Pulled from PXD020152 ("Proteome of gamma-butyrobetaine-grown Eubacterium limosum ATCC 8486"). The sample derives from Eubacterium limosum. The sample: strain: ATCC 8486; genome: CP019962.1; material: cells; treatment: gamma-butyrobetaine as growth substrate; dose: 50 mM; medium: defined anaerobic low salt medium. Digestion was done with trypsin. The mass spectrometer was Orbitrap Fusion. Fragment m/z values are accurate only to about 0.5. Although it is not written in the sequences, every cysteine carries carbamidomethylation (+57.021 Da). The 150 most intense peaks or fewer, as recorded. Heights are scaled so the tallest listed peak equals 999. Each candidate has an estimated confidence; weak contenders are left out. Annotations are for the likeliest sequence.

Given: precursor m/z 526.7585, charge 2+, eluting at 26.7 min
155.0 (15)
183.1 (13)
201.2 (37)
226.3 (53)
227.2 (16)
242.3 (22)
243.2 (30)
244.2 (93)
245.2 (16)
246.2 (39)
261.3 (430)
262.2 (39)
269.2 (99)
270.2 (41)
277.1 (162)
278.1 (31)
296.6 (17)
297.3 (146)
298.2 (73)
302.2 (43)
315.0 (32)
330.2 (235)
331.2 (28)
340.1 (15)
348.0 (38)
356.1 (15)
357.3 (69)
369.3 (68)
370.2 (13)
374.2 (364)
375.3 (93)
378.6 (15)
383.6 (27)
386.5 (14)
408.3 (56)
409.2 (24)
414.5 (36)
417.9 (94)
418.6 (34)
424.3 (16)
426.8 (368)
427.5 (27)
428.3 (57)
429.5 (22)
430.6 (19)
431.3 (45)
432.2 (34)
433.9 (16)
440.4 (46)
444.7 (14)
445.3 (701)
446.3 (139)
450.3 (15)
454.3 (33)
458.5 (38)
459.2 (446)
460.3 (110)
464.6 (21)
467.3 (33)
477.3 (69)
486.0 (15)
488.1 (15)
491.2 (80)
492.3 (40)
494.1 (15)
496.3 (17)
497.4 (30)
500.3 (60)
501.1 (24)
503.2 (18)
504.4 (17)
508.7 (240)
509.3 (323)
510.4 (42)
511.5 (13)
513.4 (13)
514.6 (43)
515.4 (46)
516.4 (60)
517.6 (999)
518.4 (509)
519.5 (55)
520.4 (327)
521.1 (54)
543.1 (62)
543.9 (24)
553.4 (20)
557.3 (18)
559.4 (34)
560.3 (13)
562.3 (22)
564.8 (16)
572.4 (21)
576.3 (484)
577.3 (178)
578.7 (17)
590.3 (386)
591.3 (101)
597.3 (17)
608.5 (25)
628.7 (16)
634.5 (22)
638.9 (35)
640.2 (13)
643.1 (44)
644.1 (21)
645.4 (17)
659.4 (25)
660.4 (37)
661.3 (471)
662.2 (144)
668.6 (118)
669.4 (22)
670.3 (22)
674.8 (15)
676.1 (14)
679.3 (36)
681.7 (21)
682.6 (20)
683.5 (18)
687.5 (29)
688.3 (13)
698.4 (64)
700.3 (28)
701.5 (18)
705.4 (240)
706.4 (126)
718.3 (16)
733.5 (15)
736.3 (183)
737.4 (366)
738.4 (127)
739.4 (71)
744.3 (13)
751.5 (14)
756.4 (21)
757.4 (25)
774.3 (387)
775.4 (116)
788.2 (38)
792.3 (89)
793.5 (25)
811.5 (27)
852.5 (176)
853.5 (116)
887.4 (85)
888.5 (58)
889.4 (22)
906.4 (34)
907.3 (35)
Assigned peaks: y2 = 261.3, y3 = 374.2, y4 = 445.3, y5 = 576.3, y6 = 705.4, y7 = 852.5, y7++ = 426.8, b2 = 201.2, b4 = 477.3, b6 = 679.3, b7 = 792.3, y2-H2O = 243.2, y2-NH3 = 244.2, y4-NH3 = 428.3, y7-H2O++ = 417.9, b3-H2O = 330.2, b4-H2O = 459.2, b6-H2O = 661.3, precursor-H2O++ = 517.6, y3 13C = 375.3, y4-NH3 13C = 429.5, y4 13C = 446.3, b4-H2O 13C = 460.3, y5 13C = 577.3, b6-H2O 13C = 662.2, y6 13C = 706.4, b7 13C = 793.5, y7 13C = 853.5
Plausible peptides:
1. EAFEMAINK: 0.99
Chemical formula: C46H73N11O15S
Calculated mass: 1051.5008 Da
Mass error: +1.5 ppm
Explained intensity: 48%
Bonds covered: 6 of 8